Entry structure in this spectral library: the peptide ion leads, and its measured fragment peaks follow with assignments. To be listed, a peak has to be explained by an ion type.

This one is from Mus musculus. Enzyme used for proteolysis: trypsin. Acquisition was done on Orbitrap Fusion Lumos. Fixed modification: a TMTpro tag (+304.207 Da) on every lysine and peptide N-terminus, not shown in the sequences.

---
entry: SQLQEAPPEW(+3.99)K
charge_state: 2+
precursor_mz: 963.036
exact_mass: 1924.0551
mz: [305.214,324.155,392.246,451.320,482.772,492.310,502.295,514.229,520.304,605.396,624.367,633.389,641.394,733.450,752.426,761.447,770.432,862.493,867.488,872.475,890.489,944.501,1035.577,1058.578]
rel: [254,73,362,442,85,121,81,186,495,129,146,499,371,140,79,535,83,149,495,61,1000,106,288,58]
assignment: ["tag ion","PPE internal","b1","y1","y5++","a2","b2-H2O","PPEW(+3.99) internal","b2","a3","y2-NH3","b3","y2","a4","y3-H2O","b4","y3","a5","y4","b5-H2O","b5","b6-NH3","y6","b7"]
Confidence: 0.90

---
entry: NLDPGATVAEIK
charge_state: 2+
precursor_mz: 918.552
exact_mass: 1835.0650
mz: [305.214,419.257,451.320,504.344,532.341,564.404,647.368,693.446,764.484,863.549,872.482,909.536,964.602,973.527,1143.633,1171.695,1189.711,1272.678,1385.765]
rel: [168,239,368,90,141,170,1000,130,137,59,90,53,53,81,68,79,545,105,89]
assignment: ["tag ion","b1","y1","a2","b2","y2","b3","y3","y4","y5","b6","prec-H2O++","y6","b7","b9","y9-H2O","y9","b10","b11"]
Confidence: 0.90

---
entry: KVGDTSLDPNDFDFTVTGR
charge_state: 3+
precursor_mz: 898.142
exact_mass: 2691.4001
mz: [120.081,158.092,175.119,305.214,327.130,333.189,369.263,555.345,589.228,589.855,655.405,680.372,795.399,942.467,1008.636,1196.715,1268.593,1383.624,1424.826]
rel: [51,75,225,204,72,97,65,90,69,58,62,452,86,314,274,113,1000,70,390]
assignment: ["F immonium","y1-NH3","y1","tag ion","DPN internal","y3","b1++","b5++","PNDFD internal","b6-H2O++","b7++","y6","y7","y8","b4","b6","y11","y12","b8"]
Confidence: 0.99